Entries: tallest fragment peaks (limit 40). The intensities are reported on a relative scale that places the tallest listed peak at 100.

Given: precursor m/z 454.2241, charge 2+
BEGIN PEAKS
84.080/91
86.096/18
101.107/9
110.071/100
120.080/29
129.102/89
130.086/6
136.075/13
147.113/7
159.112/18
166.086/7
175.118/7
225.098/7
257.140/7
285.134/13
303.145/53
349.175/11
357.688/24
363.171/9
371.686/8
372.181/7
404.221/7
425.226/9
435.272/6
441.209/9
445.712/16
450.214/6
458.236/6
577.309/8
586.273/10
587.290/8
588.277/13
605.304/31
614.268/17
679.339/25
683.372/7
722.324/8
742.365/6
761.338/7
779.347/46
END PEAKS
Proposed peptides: {"KGGSQFHF": "confident, 99%"}
PTMs: none | Molecular formula: C42H58N12O11 | Monoisotopic mass: 906.4348 Da | Precursor error: -1.3 ppm | Intensity explained: 62% | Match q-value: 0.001 | Measured neutral mass: 906.434 Da | Peptide ends: one end was not made by the enzyme
Labelled peaks: 166.086 -> y1 +F | 303.145 -> y2 +H | 450.214 -> y3 +F | 722.324 -> y6 +GSQ | 779.347 -> y7 +G | 458.236 -> b5 | 605.304 -> b6 +F | 742.365 -> b7 +H | 371.686 -> b7++ | 285.134 -> y2-H2O | 761.338 -> y7-H2O | 441.209 -> b5-NH3 | 587.290 -> b6-H2O | 588.277 -> b6-NH3 | 363.171 -> b7-NH3++ | 101.107 -> a1 | 577.309 -> a6 | 445.712 -> p-NH3++ | 84.080 -> K-NH3 immonium | 110.071 -> H immonium | 120.080 -> F immonium

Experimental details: Source organism: Prevotella intermedia ATCC 25611 = DSM 20706. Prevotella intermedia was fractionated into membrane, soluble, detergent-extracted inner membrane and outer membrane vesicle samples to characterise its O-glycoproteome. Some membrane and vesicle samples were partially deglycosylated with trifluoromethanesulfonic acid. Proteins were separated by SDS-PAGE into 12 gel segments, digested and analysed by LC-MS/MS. Sample conditions: strain: ATCC 25611. Proteolysis was carried out with trypsin. Acquisition was done on Orbitrap Fusion Lumos.